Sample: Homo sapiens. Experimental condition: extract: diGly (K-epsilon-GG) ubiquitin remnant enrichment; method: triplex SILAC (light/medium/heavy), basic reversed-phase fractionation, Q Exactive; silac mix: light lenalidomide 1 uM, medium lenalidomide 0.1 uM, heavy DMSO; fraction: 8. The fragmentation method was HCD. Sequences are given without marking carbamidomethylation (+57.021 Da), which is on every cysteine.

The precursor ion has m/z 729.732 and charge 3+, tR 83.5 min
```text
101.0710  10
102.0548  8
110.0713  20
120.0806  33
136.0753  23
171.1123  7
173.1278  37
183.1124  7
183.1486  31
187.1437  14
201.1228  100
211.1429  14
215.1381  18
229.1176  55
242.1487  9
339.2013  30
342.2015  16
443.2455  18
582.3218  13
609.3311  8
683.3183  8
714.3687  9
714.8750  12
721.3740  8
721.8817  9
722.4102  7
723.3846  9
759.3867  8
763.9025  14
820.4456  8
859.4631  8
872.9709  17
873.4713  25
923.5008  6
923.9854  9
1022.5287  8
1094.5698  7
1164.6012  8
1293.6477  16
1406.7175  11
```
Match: DILTPIQIEAAYHLGPHVIS, 0.99
Molecular formula: C101H159N25O29
Monoisotopic mass: 2186.1736 Da
Explained intensity: 73%
Cleavages seen: 10 of 19
Species: Homo sapiens
Neutral mass: 2186.174 Da
Peak annotations:
```text
101.0710  10 (immonium Q)
102.0548  8 (immonium E)
110.0713  20 (immonium H)
120.0806  33 (?)
136.0753  23 (immonium Y)
171.1123  7 (int. LG)
173.1278  37 (?)
183.1124  7 (?)
183.1486  31 (int. PI-CO)
187.1437  14 (int. LT-CO)
201.1228  100 (a2+)
211.1429  14 (int. PI)
215.1381  18 (int. LT)
229.1176  55 (b2+)
242.1487  9 (int. IQ)
339.2013  30 (int. PIQ)
342.2015  16 (b3+)
443.2455  18 (b4+)
582.3218  13 (?)
609.3311  8 (y6+)
683.3183  8 (?)
714.3687  9 (?)
714.8750  12 (?)
721.3740  8 (?)
721.8817  9 (?)
722.4102  7 (y7+)
723.3846  9 (?)
759.3867  8 (y14-NH3++)
763.9025  14 (?)
820.4456  8 (?)
859.4631  8 (y8+)
872.9709  17 (y16++)
873.4713  25 (y16++ M+1)
923.5008  6 (y17++)
923.9854  9 (?)
1022.5287  8 (y9+)
1094.5698  7 (?)
1164.6012  8 (y11+)
1293.6477  16 (y12+)
1406.7175  11 (y13+)
```